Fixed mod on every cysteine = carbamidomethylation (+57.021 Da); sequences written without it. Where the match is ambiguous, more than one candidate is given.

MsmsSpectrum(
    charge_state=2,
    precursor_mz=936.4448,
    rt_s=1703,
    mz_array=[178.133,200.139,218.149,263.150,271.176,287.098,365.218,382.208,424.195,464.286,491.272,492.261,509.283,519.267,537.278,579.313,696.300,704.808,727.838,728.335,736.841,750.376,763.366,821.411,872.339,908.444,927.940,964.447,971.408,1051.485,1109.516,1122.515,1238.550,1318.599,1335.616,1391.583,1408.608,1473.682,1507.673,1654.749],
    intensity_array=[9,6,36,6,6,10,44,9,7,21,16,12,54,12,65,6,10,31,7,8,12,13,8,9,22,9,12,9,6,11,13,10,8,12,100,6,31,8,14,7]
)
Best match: LGTQHPESNSAGNDVFAK (99%)
PTMs: none; Elemental formula: C79H122N24O29; Theoretical neutral mass: 1870.8810 Da; Explained intensity: 87%; Protein match: Chloride intracellular channel protein 6 (CLIC6, Q96NY7); Protein positions: 559-576; Order taken from the database: L1-Q4, P6-E7, S8-N9, G12-N13, A17-K18
Peaks accounted for:
200.139 → y2-H2O
218.149 → y2
287.098 → int(GND)
365.218 → y3
382.208 → b4-H2O
424.195 → int(GTQH)
464.286 → y4
509.283 → a5
519.267 → b5-H2O
537.278 → b5
579.313 → y5
696.300 → b14-NH3++
704.808 → b14++
727.838 → y14-H2O++
728.335 → y14-H2O++ M+1
736.841 → y14++
750.376 → y7
763.366 → b7
821.411 → y8
908.444 → y9
927.940 → precursor-NH3++
964.447 → b9
1051.485 → b10
1109.516 → y11
1122.515 → b11
1318.599 → y13-NH3
1335.616 → y13
1391.583 → b14-NH3
1408.608 → b14
1507.673 → b15
1654.749 → b16

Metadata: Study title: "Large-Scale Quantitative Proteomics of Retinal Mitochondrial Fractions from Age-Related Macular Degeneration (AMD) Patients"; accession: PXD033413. Biological source: Homo sapiens. The sample was digested using trypsin. Analysis was carried out on Orbitrap Fusion Lumos.